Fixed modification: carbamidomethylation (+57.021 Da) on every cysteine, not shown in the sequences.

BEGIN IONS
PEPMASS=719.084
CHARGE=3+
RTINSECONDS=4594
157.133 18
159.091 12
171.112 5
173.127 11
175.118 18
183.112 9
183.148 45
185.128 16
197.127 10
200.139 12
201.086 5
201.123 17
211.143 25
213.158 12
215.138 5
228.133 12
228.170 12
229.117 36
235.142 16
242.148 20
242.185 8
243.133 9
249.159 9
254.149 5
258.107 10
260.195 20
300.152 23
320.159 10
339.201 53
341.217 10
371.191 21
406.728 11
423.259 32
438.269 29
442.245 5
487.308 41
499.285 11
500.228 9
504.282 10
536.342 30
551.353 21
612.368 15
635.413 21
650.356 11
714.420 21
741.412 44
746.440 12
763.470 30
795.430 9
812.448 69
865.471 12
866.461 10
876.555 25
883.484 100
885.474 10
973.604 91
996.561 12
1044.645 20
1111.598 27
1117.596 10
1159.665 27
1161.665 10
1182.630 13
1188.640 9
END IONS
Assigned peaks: 260.195 is y2; 423.259 is y3; 536.342 is y4; 635.413 is y5; 763.470 is y6; 876.555 is y7; 973.604 is y8; 487.308 is y8 2+; 1044.645 is y9; 1159.665 is y10; 242.185 is b2; 499.285 is b4; 612.368 is b5; 741.412 is b6; 812.448 is b7; 406.728 is b7 2+; 883.484 is b8; 442.245 is b8 2+; 996.561 is b9; 1111.598 is b10; 1182.630 is b11; 746.440 is y6-NH3; 795.430 is b7-NH3; 865.471 is b8-H2O; 866.461 is b8-NH3; 157.133 is internal AL-CO; 183.148 is internal PL-CO; 185.128 is internal AL; 200.139 is internal QV-CO; 201.086 is internal EA; 201.123 is internal LD-CO; 211.143 is internal PL; 213.158 is internal VL; 215.138 is internal EL-CO; 228.133 is internal QV; 229.117 is internal LD; 242.148 is internal LQ; 243.133 is internal EL; 258.107 is internal QE; 300.152 is internal ALD; 339.201 is internal PLQ; 341.217 is internal LQV; 371.191 is internal LQE; 438.269 is internal PLQV; 504.282 is internal QVLY; 551.353 is internal PLQVL; 714.420 is internal PLQVLY
Shortlist:
#1 KLQELEAALDAPLQVLYLK, probability 0.99
Modified residues: none | Chemical formula: C100H167N23O29 | Calculated monoisotopic mass: 2154.2300 Da | Intensity explained: 86% | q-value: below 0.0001 | Taxon: Phaeodactylum tricornutum | Neutral mass: 2154.230 Da | Order not fixed by the main ion series: K1-L2, Q3-E4, L18-K19

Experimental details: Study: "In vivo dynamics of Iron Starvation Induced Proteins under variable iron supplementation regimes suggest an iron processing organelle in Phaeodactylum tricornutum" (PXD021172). The sample under study is from Phaeodactylum tricornutum. Experimental condition: material: cells. The proteins had been digested by trypsin. Acquisition was done on Q Exactive Plus.